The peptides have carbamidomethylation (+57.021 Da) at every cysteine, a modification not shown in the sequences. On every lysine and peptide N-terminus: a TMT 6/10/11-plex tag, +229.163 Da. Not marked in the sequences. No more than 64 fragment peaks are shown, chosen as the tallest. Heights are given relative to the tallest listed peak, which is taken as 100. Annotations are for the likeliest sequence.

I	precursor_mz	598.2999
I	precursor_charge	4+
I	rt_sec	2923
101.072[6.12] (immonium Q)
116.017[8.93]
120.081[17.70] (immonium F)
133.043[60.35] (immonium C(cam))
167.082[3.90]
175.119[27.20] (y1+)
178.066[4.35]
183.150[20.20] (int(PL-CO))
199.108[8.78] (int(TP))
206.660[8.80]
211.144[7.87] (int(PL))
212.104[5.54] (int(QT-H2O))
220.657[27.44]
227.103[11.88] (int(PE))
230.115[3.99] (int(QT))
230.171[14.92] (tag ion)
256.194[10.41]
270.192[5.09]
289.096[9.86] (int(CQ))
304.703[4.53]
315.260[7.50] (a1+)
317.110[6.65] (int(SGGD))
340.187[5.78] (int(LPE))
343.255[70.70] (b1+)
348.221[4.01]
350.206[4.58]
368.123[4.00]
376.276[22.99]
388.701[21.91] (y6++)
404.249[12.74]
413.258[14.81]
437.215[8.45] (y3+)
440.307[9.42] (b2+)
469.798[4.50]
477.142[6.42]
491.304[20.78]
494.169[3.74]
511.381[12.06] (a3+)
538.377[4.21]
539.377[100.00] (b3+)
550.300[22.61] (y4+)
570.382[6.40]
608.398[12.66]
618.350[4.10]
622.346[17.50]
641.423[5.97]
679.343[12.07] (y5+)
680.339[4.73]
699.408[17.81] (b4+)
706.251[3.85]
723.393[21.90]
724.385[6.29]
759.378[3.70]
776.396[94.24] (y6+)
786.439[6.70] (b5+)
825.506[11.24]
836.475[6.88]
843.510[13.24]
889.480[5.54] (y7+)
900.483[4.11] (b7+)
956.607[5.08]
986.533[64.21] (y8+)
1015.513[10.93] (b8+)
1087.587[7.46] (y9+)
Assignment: LPVCSGGDCQTPLPELFDR
Conf.: very strong
Mods: only the fixed ones
Elemental formula: C100[13C]4H165N26[15N]O33S2
Calculated monoisotopic mass: 2389.1609 Da
Precursor error: +4.0 ppm
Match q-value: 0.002
Protein: Prolactin (Prl, P01237)
Protein positions: 30-48
Measured neutral mass: 2389.170 Da

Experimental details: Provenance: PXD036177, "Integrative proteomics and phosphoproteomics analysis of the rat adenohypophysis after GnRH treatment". The specimen is from Rattus norvegicus. The sample: material: adenohypophysis; multiplexed conditions: negative control and GnRH (gonadorelin) treated. Enzymatic digestion was performed using trypsin. The fragmentation method was HCD, and the measurements were made on Q Exactive HF.